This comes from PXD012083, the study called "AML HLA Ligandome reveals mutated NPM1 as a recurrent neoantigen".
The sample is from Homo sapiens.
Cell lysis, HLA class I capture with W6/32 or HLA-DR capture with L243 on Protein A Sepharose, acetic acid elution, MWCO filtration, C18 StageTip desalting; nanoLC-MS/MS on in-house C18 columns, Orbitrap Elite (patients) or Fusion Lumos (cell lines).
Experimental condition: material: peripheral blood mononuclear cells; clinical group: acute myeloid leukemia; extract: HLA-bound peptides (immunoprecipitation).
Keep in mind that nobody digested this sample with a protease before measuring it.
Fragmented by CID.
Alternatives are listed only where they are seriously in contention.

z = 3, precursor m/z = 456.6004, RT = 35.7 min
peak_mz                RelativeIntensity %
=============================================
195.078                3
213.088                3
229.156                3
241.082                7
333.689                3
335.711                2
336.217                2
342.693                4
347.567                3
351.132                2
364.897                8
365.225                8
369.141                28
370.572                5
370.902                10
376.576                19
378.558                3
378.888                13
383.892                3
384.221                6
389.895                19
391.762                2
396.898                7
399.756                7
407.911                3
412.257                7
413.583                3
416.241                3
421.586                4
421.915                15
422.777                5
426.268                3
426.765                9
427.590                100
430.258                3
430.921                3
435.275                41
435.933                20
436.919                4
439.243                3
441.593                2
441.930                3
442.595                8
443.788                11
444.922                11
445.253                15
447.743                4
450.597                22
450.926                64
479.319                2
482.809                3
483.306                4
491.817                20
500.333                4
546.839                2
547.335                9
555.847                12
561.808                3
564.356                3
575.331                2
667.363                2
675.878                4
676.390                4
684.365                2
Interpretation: [-17.0265]-QEQIAKRRRLS [0.90]
Formula: C57H102N22O17 | Calculated mass: 1366.7793 Da | Cleavages seen: 4 of 10 | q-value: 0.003 | From protein: Small ribosomal subunit protein eS6 (RPS6, P62753) | Species: Homo sapiens
Ions assigned: 213.088 = a2, 241.082 = b2, 335.711 = y5-NH3++, 351.132 = b3-H2O, 369.141 = b3, 376.576 = y9+++, 399.756 = y6-NH3++, 435.275 = y7-NH3++, 443.788 = y7++, 450.597 = p-H2O+++, 450.926 = p-NH3+++, 491.817 = y8-NH3++, 500.333 = y8++, 555.847 = y9-NH3++, 564.356 = y9++, 575.331 = b9++